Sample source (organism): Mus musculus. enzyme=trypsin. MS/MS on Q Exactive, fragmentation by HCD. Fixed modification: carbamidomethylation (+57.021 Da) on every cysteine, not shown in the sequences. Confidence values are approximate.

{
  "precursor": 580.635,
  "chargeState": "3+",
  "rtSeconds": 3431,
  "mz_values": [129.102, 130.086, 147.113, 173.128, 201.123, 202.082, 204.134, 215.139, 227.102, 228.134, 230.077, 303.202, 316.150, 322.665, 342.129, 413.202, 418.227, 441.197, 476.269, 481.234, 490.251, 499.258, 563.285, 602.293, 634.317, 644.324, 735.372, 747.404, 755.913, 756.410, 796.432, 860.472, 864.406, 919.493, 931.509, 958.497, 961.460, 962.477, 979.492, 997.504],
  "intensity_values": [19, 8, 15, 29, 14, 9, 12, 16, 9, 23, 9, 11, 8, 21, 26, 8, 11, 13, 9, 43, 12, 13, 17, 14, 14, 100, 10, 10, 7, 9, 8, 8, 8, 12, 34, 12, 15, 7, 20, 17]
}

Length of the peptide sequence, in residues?
It has 16 residues.

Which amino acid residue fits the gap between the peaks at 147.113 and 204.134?
The distance between the peaks is 57.021, which fits the residue mass of glycine (G), 57.021.

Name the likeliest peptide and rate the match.
1. NDIRPLSNSVPEDVGK, 0.99

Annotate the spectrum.
129.102 = y1-H2O; 130.086 = y1-NH3; 147.113 = y1; 173.128 = LS-CO internal; 201.123 = LS internal; 202.082 = a2; 204.134 = y2; 227.102 = PE internal; 230.077 = b2; 303.202 = y3; 322.665 = y6++; 342.129 = PED internal; 413.202 = SVPE internal; 418.227 = y4; 441.197 = VPED internal; 490.251 = b9-H2O++; 499.258 = b4; 644.324 = y6; 747.404 = y14-NH3++; 755.913 = y14++; 756.410 = y14++ isotope; 796.432 = b7; 979.492 = b9-H2O; 997.504 = b9

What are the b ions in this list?
b2, b4, b7 and b9.

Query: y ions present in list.
y1, y2, y3, y4, y6 and y14.

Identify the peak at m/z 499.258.
m/z 499.258 is labelled b4, which refers to the first 4 residues (NDIR), charge 1+.

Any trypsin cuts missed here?
It has none.